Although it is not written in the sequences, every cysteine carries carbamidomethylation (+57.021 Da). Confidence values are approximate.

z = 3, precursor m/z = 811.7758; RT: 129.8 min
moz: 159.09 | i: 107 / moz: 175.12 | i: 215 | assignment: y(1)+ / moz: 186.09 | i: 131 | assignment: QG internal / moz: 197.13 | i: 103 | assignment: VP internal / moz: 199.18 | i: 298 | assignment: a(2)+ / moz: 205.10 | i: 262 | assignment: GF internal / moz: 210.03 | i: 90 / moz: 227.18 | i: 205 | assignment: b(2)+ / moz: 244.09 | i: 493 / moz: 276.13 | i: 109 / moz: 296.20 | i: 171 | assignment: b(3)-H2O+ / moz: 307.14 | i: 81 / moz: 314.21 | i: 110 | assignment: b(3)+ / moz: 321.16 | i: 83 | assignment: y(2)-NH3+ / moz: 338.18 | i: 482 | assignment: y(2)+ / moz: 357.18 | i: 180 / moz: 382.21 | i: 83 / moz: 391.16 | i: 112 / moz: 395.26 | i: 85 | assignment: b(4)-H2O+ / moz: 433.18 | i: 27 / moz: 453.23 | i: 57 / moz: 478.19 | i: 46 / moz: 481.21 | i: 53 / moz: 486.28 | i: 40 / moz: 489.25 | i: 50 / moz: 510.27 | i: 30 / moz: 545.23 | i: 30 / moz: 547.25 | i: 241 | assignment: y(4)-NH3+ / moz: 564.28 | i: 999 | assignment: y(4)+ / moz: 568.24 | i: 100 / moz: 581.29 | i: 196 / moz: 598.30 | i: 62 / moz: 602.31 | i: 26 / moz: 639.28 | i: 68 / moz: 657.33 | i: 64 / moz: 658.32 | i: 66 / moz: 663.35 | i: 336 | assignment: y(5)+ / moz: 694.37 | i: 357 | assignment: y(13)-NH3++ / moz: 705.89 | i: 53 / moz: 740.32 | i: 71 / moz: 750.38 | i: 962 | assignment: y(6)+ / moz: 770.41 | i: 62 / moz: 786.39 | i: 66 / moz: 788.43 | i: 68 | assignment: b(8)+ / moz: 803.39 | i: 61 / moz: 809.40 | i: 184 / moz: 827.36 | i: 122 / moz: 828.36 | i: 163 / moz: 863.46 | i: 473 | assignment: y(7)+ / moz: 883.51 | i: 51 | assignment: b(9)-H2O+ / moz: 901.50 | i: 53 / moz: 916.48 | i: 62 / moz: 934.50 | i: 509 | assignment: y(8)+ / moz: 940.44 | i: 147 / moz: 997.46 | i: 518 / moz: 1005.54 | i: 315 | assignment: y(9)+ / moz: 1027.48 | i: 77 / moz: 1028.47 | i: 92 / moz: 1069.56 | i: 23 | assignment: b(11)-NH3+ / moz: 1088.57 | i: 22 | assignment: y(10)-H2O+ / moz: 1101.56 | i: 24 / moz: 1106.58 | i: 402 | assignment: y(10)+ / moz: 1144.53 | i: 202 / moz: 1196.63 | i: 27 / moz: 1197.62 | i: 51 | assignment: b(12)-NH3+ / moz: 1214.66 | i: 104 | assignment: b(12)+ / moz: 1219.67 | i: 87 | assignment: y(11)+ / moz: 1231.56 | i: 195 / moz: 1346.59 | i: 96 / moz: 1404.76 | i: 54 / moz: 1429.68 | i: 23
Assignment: LISVGFNGLQGQITAALSVPEYR, 99%
Calculated mass: 2432.3064 Da
Mass error: -0.3 ppm
Explained intensity: 61%
Protein match: Proteoglycan 4 isoform X1 (LOC106584136, A0A1S3PA95)
Precursor neutral mass: 2432.306 Da
Order taken from the database: V4-G8, L9-Q12, P20-E21
Probable co-eluting peptide: DQILGAFWAGETLSLSTASSSCK [z=3] - b(2)+ 244.09, y(2)+ 307.14, b(3)+ 357.18, y(4)+ 481.21, y(5)+ 568.24, y(6)+ 639.28, y(7)+ 740.32, y(8)+ 827.36, y(9)+ 940.44

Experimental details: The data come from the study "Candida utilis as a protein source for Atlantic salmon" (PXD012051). Taxon: Salmo salar. Proteolysis was carried out with trypsin. Acquisition was done on Q Exactive.